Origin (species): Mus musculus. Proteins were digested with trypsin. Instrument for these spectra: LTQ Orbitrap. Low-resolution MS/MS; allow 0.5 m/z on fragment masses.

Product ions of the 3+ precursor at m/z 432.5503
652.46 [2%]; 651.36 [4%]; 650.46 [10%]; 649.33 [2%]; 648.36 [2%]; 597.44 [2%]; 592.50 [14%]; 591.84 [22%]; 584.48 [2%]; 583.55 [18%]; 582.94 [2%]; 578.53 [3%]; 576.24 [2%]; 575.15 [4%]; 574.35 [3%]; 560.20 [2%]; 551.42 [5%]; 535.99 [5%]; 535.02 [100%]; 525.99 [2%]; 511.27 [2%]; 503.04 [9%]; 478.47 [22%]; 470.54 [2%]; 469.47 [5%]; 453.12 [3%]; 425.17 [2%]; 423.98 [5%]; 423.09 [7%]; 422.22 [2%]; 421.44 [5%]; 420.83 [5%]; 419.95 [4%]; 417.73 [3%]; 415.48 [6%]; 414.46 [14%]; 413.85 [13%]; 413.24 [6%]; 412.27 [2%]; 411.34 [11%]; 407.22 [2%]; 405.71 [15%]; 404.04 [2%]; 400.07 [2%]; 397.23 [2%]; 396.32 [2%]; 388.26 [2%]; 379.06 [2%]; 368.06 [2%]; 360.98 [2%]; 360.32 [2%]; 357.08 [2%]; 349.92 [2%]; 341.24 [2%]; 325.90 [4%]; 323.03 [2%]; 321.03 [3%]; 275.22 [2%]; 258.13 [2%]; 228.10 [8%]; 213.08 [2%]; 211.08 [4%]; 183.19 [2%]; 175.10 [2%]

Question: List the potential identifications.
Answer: LNLEKM(+15.99)M(+15.99)EQK (99%)

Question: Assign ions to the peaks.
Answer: 228.10 b2 | 275.22 y2 | 341.24 b3 | 413.85 y6++ | 478.47 y7++ | 535.02 y8++ | 591.84 y9++

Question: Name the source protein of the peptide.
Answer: Dihydrolipoyl dehydrogenase, mitochondrial (Dld, O08749), residues 118 to 127.

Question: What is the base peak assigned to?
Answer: mz=535.02; ion=y8++; description=the last 8 residues (LEKMMEQK), charge 2+

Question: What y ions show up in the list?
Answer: y2, y6, y7, y8 and y9.

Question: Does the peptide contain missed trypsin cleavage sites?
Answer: It contains 1, located after K5.